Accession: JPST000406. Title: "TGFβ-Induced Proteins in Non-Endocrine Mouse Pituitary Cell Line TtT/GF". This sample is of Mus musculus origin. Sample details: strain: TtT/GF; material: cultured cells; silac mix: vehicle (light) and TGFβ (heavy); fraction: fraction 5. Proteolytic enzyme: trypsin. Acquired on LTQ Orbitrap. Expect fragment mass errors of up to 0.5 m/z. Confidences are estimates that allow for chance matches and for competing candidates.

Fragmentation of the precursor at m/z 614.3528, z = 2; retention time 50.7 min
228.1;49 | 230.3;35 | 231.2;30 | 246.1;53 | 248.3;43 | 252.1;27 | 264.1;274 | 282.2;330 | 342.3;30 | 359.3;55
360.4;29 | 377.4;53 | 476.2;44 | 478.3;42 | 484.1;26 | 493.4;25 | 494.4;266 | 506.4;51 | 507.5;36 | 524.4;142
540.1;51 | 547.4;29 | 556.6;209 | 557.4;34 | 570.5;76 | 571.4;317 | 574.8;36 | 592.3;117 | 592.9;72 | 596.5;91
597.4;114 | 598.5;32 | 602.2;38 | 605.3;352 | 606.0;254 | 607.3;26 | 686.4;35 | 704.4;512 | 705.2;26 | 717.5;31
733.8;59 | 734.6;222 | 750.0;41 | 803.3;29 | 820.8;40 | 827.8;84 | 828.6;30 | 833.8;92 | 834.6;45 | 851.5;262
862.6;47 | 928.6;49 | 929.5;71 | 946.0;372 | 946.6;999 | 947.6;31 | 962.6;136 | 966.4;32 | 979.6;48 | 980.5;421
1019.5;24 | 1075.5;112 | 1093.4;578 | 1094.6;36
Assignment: K(+6.02)IEFPLPDEK(+6.02) - 0.99
Mods: a heavy SILAC label on K1 and a heavy SILAC label on K10
Theoretical neutral mass: 1226.6949 Da
Error: -3.2 ppm
Intensity explained: 65%
Cleavages seen: 7 of 9
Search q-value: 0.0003
From protein: 26S proteasome regulatory subunit 4 (Psmc1, P62192)
Residues: 350-359
Organism: Mus musculus
Observed mass: 1226.691 Da
Residues whose order the peaks leave open: P5-L6, P7-D8
Peaks accounted for:
946.6  b8
1093.4  y9
704.4  y6
980.5  y8
605.3  p-H2O 2+
282.2  y2
264.1  y2-H2O
494.4  y4
851.5  y7
734.6  b6
524.4  b4
962.6  y8-H2O
1075.5  b9
929.5  b8-NH3
359.3  b3-H2O
377.4  b3
506.4  b4-H2O
928.6  b8-H2O
476.2  y4-H2O
248.3  b2
686.4  y6-H2O
230.3  b2-H2O
947.6  b8 13C
717.5  b6-NH3
547.4  y9 2+